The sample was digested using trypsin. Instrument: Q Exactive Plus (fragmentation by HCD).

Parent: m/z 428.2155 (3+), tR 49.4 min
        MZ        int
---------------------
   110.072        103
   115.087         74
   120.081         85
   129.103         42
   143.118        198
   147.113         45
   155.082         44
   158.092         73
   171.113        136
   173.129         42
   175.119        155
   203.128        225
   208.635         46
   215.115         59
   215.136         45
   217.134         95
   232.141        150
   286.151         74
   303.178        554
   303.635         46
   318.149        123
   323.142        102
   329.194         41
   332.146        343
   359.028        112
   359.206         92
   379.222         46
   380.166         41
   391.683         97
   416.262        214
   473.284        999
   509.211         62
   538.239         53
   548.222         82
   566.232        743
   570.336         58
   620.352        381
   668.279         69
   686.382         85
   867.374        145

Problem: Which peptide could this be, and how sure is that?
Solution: GEHGGAGPFGLAGR
Match confidence: 0.99

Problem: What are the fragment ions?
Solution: 110.072: Imm-H | 120.081: Imm-F | 143.118: internal-GL-CO | 155.082: internal-GP | 158.092: y1-NH3 | 171.113: internal-GL | 175.119: y1 | 208.635: y4++ | 215.115: y2-NH3 | 232.141: y2 | 286.151: y3-NH3 | 303.178: y3 | 323.142: b8-H2O++ | 332.146: b8++ | 359.206: y7++ | 416.262: y4 | 473.284: y5 | 509.211: b6 | 538.239: a7 | 548.222: b7-H2O | 566.232: b7 | 620.352: y6 | 867.374: b10

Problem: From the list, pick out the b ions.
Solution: b6, b7, b8 and b10.

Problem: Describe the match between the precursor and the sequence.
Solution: The deviation from the calculated m/z of 428.2144 is +2.5 ppm.

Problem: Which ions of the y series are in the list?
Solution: y1, y2, y3, y4, y5, y6 and y7.

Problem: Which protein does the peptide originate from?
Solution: Emb-9 (WBGene00092082, A0A2A6BQ56, Pristionchus pacificus), residues 1503 to 1516.